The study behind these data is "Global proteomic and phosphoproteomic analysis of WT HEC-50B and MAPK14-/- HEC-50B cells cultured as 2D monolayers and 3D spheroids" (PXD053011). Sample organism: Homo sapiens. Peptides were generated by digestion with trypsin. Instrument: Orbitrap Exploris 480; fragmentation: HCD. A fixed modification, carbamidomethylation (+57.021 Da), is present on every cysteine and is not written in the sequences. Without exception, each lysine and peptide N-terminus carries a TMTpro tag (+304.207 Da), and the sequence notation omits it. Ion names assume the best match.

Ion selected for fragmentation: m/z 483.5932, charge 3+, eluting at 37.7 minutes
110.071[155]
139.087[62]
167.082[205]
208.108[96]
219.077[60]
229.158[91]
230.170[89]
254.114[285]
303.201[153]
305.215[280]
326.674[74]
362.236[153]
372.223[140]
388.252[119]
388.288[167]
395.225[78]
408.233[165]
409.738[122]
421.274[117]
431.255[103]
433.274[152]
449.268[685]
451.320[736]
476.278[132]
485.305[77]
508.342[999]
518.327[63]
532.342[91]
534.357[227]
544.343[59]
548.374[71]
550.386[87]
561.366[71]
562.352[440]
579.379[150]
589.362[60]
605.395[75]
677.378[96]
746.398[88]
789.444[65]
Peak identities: [(451.320, "y1"), (508.342, "y2"), (605.395, "y3"), (303.201, "y3^2"), (362.236, "b1"), (449.268, "b2"), (562.352, "b3"), (677.378, "b4"), (789.444, "y5-98"), (395.225, "y5-98^2"), (431.255, "b2-18"), (544.343, "b3-18"), (746.398, "b5-98"), (421.274, "a2"), (534.357, "a3"), (305.215, "tag ion")]
Sequence: GSLDS(+79.97)PGK - confident
Molecular formula: C47[13C]14H104N11[15N]4O22P; Theoretical neutral mass: 1447.7569 Da; Mass error: +0.6 ppm; Share of listed intensity explained: 61%; Bond coverage: 7 of 7; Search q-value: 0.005; Source protein: Nuclear migration protein nudC (NUDC, Q9Y266); Location: 135-142; Taxon: Homo sapiens; Observed mass: 1447.758 Da; Cleavage: one end was not made by the enzyme